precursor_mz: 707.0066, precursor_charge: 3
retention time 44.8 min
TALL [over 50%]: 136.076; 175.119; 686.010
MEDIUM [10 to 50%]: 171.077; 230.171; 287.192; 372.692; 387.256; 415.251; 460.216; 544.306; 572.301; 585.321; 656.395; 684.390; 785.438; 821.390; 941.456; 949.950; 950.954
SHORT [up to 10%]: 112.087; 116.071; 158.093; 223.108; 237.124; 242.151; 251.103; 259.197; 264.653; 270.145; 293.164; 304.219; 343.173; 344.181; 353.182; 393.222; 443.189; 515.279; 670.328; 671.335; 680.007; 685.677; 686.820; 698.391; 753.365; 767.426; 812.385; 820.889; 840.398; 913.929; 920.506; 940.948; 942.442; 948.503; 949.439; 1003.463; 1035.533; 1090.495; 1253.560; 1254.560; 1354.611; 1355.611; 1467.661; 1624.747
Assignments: 175.12 y_1 +R, 460.22 y_4 +P[+15.9949]GD, 344.18 y_6(2+) +AR, 287.19 b_1 +[+229.1629]-G, 415.25 b_2 +Q, 585.32 b_4 +P[+15.9949]G, 684.39 b_5 +V, 785.44 b_6 +T, 948.50 b_7 +Y, 1035.53 b_8 +S, 158.09 y_1-17, 443.19 y_4-17, 670.33 y_6-17, 767.43 b_6-18, 259.20 a_1, 387.26 a_2, 656.40 a_5, 920.51 a_7, 685.68 parent-64(3+), 171.08 int P[+15.9949]G, 223.11 int YS-28, 251.10 int YS, 270.15 int P[+15.9949]GV, 112.09 immonium R-17, 136.08 immonium Y, 230.17 whole tag
Likeliest peptide: [+229.1629]-GQP[+15.9949]GVTYSYSM[+15.9949]ARP[+15.9949]GDR (fair)
Measured neutral mass: 2117.998 Da

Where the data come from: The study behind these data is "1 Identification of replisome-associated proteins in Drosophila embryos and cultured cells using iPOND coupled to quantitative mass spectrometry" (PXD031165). Sample origin: Drosophila melanogaster. Recorded for this sample: extract: iPOND streptavidin pull-down of EdU-labelled nascent chromatin; multiplexed conditions: EdU pulse and thymidine chase replicates. Protease used: trypsin. These are HCD spectra.